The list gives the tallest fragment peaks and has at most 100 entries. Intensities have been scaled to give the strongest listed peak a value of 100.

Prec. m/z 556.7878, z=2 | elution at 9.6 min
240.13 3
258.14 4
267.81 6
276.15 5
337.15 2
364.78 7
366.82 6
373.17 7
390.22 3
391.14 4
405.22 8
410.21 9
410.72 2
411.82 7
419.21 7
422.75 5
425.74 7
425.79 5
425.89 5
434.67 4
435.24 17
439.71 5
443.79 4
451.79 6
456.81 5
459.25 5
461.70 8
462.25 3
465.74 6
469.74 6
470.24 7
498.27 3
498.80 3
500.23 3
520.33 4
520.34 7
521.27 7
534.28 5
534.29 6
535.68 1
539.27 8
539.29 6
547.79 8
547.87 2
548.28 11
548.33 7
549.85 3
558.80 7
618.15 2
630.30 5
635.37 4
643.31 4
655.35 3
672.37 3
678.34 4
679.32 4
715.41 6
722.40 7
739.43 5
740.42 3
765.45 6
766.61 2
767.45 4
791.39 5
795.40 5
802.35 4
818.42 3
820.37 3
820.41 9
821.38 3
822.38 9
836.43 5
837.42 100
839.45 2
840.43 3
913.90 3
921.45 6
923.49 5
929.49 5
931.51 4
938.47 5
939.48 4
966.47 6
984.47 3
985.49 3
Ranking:
- [+27.9949]-HIRLSSDEK (prob. 75%)
Observed mass: 1111.561 Da
Peak assignments: {"y2-18": 258.14, "y2": 276.15, "y3-18": 373.17, "b7-18^2": 410.21, "b7^2": 419.21, "b3": 435.24, "y8-17^2": 465.74, "a4": 520.33, "precursor-18^2": 547.79, "precursor-17^2": 548.28, "b4": 548.33, "b5": 635.37, "y6": 678.34, "b6": 722.40, "b7-17": 820.41, "b7": 837.42, "y8-18": 929.49, "a8": 938.47, "b8": 966.47}

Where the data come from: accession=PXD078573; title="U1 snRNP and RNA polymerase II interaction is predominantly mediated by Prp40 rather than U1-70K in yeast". Organism(s): Saccharomyces cerevisiae. Sample conditions: material: purified pol II–Prp40 FF4-6 complex; extract: size-exclusion enriched crosslinked peptides. Digestion enzyme: trypsin. The experiment used timsTOF SCP as its mass spectrometer.